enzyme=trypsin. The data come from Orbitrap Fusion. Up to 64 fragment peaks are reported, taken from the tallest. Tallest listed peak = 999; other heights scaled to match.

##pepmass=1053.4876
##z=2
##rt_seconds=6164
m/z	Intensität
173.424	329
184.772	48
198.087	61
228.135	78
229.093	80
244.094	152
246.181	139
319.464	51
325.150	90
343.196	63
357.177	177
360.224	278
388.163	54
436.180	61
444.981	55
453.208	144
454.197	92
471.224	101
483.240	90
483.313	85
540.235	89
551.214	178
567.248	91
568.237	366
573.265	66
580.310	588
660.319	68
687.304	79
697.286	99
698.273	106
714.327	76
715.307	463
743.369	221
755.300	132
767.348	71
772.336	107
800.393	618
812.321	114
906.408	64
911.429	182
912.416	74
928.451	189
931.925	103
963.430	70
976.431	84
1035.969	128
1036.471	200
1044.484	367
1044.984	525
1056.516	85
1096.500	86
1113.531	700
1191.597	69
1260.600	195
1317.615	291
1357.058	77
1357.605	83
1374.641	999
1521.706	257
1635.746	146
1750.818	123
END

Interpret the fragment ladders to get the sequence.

Neutral precursor mass: 2104.961 Da, from m/z 1053.4876 at charge 2+.

Stepping through the y ions from the C-terminus, beginning from water plus a proton (19.018):
y2 246.181: +227.163 = a mass that would fit K + V
y3 360.224: +114.043 = N
y5 580.310: +220.086 = a mass that would fit G + Y
y6 743.369: +163.059 = Y
y7 800.393: +57.024 = G
y8 928.451: +128.058 = Q
y9 1056.516: +128.065 = Q
y10 1113.531: +57.015 = G
y11 1260.600: +147.069 = F
y12 1317.615: +57.015 = G
y13 1374.641: +57.026 = G
y14 1521.706: +147.065 = F
y15 1635.746: +114.040 = N
MH+ exceeds the last y ion by 470.22, corresponding to unidentified residues

Stepping through the b ions from the N-terminus, beginning from a proton (1.007):
b2 244.094: +243.087 = a mass that would fit D + Q, or E + N, or G + W
b3 357.177: +113.083 = L/I
b4 471.224: +114.047 = N

That gives {243.087}LNNFGGFGQQGY{220.086}N{227.163}; these steps do not settle the rest. Mass does not tell L from I, so L stands for either.

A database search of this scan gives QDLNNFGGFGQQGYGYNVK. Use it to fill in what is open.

243.087 Da is QD, whose residues add up to 243.086.
220.086 Da is GY, whose residues add up to 220.085.
227.163 Da is VK, whose residues add up to 227.163.
The peptide's calculated mass is 2104.960 Da.

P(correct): 0.99
Peak assignments: y2 = 246.18, y3 = 360.22, y5 = 580.31, y6 = 743.37, y7 = 800.39, y8 = 928.45, y9 = 1056.52, y10 = 1113.53, y11 = 1260.60, y12 = 1317.62, y13 = 1374.64, y14 = 1521.71, y15 = 1635.75, b2 = 244.09, b3 = 357.18, b4 = 471.22, y3-NH3 = 343.20, y8-NH3 = 911.43, y10-NH3 = 1096.50, y13-NH3 = 1357.61, b4-H2O = 453.21, b4-NH3 = 454.20, b5-H2O = 567.25, b5-NH3 = 568.24, b6-H2O = 714.33, b6-NH3 = 715.31, p-H2O++ = 1044.48, p-NH3++ = 1044.98, LN internal = 228.14, NN internal = 229.09